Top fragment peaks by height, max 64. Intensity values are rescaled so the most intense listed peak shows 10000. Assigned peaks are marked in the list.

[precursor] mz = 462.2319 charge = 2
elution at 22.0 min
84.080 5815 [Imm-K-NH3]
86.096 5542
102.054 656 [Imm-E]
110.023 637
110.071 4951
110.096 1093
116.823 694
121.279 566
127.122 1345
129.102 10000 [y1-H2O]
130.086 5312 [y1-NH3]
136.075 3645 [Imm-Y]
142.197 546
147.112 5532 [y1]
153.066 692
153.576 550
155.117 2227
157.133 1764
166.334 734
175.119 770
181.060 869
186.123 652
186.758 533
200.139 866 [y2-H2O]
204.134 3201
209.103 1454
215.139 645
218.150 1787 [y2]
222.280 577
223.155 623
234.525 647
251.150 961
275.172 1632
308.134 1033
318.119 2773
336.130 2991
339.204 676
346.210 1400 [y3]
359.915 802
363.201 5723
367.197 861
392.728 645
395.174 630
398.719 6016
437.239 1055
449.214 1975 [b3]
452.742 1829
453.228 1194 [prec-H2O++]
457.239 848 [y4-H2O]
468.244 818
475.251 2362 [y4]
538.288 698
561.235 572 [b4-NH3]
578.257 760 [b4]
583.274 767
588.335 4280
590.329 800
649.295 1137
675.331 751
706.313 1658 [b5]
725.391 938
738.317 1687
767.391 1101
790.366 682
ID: RYEEQAK
Est. probability: 95%
Formula: C39H62N12O14
Monoisotopic mass: 922.4508 Da
Error: -1.7 ppm
Matched intensity: 38%
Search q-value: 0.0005
Species: Prevotella intermedia

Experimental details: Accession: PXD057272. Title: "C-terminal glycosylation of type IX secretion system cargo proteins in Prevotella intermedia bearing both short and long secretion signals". Species of origin: Prevotella intermedia ATCC 25611 = DSM 20706. Sample details: strain: ATCC 25611; medium: brain-heart infusion and tryptic soy broth with hemin, vitamin K and cysteine; time: 24 h growth. Digested with trypsin. The experiment used Orbitrap Fusion Lumos as its mass spectrometer.